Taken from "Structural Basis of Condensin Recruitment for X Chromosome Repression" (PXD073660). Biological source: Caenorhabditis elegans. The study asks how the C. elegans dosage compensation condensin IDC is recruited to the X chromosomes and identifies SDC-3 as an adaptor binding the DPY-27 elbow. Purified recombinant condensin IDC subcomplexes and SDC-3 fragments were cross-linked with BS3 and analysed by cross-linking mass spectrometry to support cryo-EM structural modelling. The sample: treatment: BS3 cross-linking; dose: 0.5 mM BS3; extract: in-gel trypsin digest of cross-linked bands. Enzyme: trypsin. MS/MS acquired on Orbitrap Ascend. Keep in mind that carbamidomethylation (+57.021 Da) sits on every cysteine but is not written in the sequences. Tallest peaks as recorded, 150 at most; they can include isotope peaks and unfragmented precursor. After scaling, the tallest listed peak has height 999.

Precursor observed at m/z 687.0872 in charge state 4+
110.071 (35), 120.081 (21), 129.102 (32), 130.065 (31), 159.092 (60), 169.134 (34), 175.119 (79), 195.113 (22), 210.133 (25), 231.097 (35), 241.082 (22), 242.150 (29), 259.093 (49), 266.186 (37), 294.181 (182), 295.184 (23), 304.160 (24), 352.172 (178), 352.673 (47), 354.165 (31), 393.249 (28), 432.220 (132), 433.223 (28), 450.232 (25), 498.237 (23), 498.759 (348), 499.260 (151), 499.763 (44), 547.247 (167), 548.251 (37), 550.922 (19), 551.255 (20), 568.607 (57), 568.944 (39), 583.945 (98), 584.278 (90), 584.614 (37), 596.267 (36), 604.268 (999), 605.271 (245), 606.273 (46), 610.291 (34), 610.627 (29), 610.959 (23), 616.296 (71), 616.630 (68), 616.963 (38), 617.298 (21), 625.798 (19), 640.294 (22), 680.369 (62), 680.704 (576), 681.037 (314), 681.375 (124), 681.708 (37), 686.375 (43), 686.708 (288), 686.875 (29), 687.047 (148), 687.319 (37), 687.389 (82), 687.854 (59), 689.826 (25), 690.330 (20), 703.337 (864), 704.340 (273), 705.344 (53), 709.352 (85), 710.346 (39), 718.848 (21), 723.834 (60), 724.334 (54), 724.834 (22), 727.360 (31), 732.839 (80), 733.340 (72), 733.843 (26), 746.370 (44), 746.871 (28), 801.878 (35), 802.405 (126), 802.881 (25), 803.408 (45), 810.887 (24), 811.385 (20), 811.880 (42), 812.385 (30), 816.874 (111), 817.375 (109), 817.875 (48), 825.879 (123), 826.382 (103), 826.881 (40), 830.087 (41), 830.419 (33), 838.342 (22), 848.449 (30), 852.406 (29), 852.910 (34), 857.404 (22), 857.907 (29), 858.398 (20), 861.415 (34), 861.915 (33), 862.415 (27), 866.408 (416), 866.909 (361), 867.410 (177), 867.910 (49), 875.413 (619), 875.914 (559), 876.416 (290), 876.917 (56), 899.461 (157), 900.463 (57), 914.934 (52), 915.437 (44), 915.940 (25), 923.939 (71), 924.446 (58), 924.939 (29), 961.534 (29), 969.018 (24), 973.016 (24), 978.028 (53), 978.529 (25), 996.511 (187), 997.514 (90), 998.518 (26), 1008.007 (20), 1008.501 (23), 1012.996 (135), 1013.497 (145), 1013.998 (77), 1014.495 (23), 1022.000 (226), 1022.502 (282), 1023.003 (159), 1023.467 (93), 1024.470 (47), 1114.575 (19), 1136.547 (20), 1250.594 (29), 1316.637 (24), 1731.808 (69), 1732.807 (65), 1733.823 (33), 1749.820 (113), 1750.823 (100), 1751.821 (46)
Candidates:
#1 EEIQNIGKNDN(deam)AHWVPPVVGDQER (45%)
#2 EEIQNIGKN(deam)DNAHWVPPVVGDQER (45%)
These differ only in where the modification sits.
Species: Caenorhabditis elegans; Precursor neutral mass: 2744.320 Da
Peak assignments for the first candidate: 175.119 is y1, 304.160 is y2, 432.220 is y3, 547.247 is y4, 604.268 is y5, 703.337 is y6, 352.172 is y6++, 802.405 is y7, 899.461 is y8, 450.232 is y8++, 996.511 is y9, 498.759 is y9++, 259.093 is b2, 727.360 is b6, 732.839 is b13++, 825.879 is b14++, 550.922 is b14+++, 1749.820 is b15, 875.413 is b15++, 583.945 is b15+++, 923.939 is b16++, 616.296 is b16+++, 1022.000 is b18++, 241.082 is b2-H2O, 354.165 is b3-H2O, 596.267 is b5-H2O, 709.352 is b6-H2O, 723.834 is b13-H2O++, 816.874 is b14-H2O++, 1731.808 is b15-H2O, 866.408 is b15-H2O++, 914.934 is b16-H2O++, 1012.996 is b18-H2O++, 231.097 is a2, 195.113 is int. PP, 242.150 is int. IQ, 294.181 is int. VPP, 393.249 is int. VPPV, 110.071 is H immonium, 159.092 is W immonium, 295.184 is int. VPP iso1, 352.673 is y6++ iso1, 433.223 is y3 iso1, 499.260 is y9++ iso1, 499.763 is y9++ iso2, 548.251 is y4 iso1, 551.255 is b14+++ iso1, 584.278 is b15+++ iso1, 584.614 is b15+++ iso2, 605.271 is y5 iso1, 606.273 is y5 iso2, 616.630 is b16+++ iso1, 616.963 is b16+++ iso2, 617.298 is b16+++ iso3, 704.340 is y6 iso1, 705.344 is y6 iso2, 724.334 is b13-H2O++ iso1, 724.834 is b13-H2O++ iso2, 733.340 is b13++ iso1, 733.843 is b13++ iso2, 803.408 is y7 iso1, 817.375 is b14-H2O++ iso1, 817.875 is b14-H2O++ iso2, 826.382 is b14++ iso1, 826.881 is b14++ iso2, 866.909 is b15-H2O++ iso1, 867.410 is b15-H2O++ iso2, 867.910 is b15-H2O++ iso3, 875.914 is b15++ iso1, 876.416 is b15++ iso2, 876.917 is b15++ iso3, 900.463 is y8 iso1, 915.437 is b16-H2O++ iso1, 915.940 is b16-H2O++ iso2, 924.446 is b16++ iso1, 924.939 is b16++ iso2, 997.514 is y9 iso1, 998.518 is y9 iso2, 1013.497 is b18-H2O++ iso1, 1013.998 is b18-H2O++ iso2, 1014.495 is b18-H2O++ iso3, 1022.502 is b18++ iso1, 1023.003 is b18++ iso2, 1732.807 is b15-H2O iso1, 1733.823 is b15-H2O iso2, 1750.823 is b15 iso1, 1751.821 is b15 iso2